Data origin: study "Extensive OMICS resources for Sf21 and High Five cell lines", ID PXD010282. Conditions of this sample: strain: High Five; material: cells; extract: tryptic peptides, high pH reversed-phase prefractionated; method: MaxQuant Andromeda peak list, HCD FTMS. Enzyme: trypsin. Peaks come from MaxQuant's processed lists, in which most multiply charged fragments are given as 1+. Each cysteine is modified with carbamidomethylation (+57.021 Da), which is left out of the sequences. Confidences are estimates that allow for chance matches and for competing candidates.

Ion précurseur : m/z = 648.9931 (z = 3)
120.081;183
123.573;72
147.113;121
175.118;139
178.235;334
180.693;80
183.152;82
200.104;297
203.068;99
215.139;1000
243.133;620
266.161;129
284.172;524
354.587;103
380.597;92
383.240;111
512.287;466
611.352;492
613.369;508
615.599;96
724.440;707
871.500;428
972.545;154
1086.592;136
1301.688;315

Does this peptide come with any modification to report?
Modifications to report: none.

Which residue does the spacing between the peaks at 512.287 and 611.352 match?
The spacing comes out at 99.065. That corresponds to valine (V), residue mass 99.068.

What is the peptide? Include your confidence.
IESDAQTNNTFLVEVHK
Chance of being right: 99%

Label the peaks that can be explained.
mz,ion
215.14,a2
724.44,y6
243.13,b2
284.17,y2
611.35,y5
512.29,y4
871.50,y7
1301.69,y11
200.10,AQ internal
120.08,Imm-F
972.55,y8
1086.59,y9
266.16,y2-H2O
147.11,y1
383.24,y3
203.07,SD internal

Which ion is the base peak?
mz=215.139; ion=a2; description=the first 2 residues (IE), charge 1+, minus CO

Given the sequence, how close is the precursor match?
theoretical_mz=648.9936; error=-0.7 ppm.

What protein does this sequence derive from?
Uncharacterized protein LOC113492127 isoform X1 (LOC113492127, A0A7E5VAF0, Trichoplusia ni), residues 2468 to 2484.

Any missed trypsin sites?
Count: 0.